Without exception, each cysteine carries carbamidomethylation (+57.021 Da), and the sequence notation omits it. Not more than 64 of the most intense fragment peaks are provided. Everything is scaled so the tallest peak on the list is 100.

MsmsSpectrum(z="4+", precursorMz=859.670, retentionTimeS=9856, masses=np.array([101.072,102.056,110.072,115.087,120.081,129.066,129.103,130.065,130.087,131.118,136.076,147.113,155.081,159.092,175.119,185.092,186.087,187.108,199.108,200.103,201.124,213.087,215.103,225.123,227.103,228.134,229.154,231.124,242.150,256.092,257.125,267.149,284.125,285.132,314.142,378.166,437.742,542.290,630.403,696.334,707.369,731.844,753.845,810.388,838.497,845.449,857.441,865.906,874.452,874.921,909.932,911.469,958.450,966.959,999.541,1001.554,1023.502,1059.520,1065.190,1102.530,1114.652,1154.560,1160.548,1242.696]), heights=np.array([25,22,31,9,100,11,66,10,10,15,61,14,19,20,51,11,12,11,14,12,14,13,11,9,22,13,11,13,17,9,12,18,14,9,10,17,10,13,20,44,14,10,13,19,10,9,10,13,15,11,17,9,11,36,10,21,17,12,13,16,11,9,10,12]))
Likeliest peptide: FFKHFPELADSAINAQLDLCEDEDVSIRR [highly likely, 90%]
Modifications: only the fixed ones; Cleavages seen: 11 of 28; From protein: Apoptosis inhibitor 5 (API5, Q9BZZ5); Organism: Homo sapiens; Neutral mass: 3434.651 Da
Fragment ions:
120.081 → immonium F
175.119 → y1
696.334 → y11 2+
966.959 → y16 2+
110.072 → immonium H
101.072 → immonium Q
102.056 → immonium E
630.403 → y5
810.388 → y13 2+
267.149 → a2
1023.502 → y17 2+
909.932 → y15 2+
1102.530 → y19 2+
707.369 → b5
753.845 → y12 2+
865.906 → y14-NH3 2+
542.290 → b4-H2O
958.450 → y16-NH3 2+
437.742 → y7 2+
857.441 → y7-NH3

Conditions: The analysed material came from Homo sapiens. Conditions of this sample: material: peripheral blood mononuclear cells; treatment: inflammatory stimulation; extract: nuclear proteins; method: Q Exactive LC-MS/MS. Peptides were generated by digestion with trypsin. Ion dissociation was performed by HCD.